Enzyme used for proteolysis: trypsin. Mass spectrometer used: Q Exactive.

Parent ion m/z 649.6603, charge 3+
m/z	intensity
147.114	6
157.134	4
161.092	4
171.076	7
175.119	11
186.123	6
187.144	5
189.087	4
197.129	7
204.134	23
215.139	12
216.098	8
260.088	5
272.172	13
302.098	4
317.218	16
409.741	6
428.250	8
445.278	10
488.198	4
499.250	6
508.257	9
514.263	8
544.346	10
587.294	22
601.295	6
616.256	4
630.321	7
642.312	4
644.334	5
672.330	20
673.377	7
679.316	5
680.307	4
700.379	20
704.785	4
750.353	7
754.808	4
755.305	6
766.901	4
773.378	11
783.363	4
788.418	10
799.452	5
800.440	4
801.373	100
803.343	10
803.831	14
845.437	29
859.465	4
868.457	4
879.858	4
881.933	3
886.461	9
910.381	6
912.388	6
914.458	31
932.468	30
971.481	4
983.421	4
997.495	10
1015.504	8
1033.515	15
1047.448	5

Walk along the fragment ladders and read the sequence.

The uncharged mass of the precursor at m/z 649.6603 (3+) is 1945.959 Da.

y-ion ladder, read starting at the C-terminus, from H2O plus a proton (19.018):
y1 147.114: +128.096 = K
y2 204.134: +57.020 = G
y3 317.218: +113.084 = L/I
y4 445.278: +128.060 = Q
y5 544.346: +99.068 = V
y7 788.418: +244.072 = a gap that fits D + E, or M(+15.99) + P (order open)
y8 845.437: +57.019 = G
y9 932.468: +87.031 = S
y10 1033.515: +101.047 = T
Step from the last y ion to MH+: 913.45 = residues left unassigned

b ladder as read from the N-terminus, with a proton (1.007) as the base:
b 514.263: +513.256 = residues left unassigned
b 601.295: +87.032 = S
b 672.330: +71.035 = A
b 801.373: +129.043 = E
b 914.458: +113.085 = L/I
b 1015.504: +101.046 = T

These singly charged ions give only part of the sequence: (513.256 Da)SAELTSG(244.072 Da)VQLGK. L = Leu or Ile.

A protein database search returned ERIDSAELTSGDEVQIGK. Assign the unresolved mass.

Gap 513.256 -> ERID (513.255)
Gap 244.072 -> DE (244.070)
Its calculated mass is 1945.959 Da, and the precursor gives 1945.959.

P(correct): 99%
What each peak is: 147.114 -> y1 | 204.134 -> y2 | 317.218 -> y3 | 445.278 -> y4 | 544.346 -> y5 | 788.418 -> y7 | 845.437 -> y8 | 932.468 -> y9 | 1033.515 -> y10 | 514.263 -> b4 | 601.295 -> b5 | 672.330 -> b6 | 801.373 -> b7 | 914.458 -> b8 | 1015.504 -> b9 | 508.257 -> b9 2+ | 186.123 -> y2-H2O | 428.250 -> y4-NH3 | 783.363 -> b7-H2O | 997.495 -> b9-H2O | 499.250 -> b9-H2O 2+ | 644.334 -> a6 | 773.378 -> a7 | 886.461 -> a8 | 161.092 -> int. TS-CO | 171.076 -> int. TS-H2O | 187.144 -> int. LT-CO | 189.087 -> int. TS | 197.129 -> int. LT-H2O | 215.139 -> int. LT | 260.088 -> int. SGD | 302.098 -> int. GDE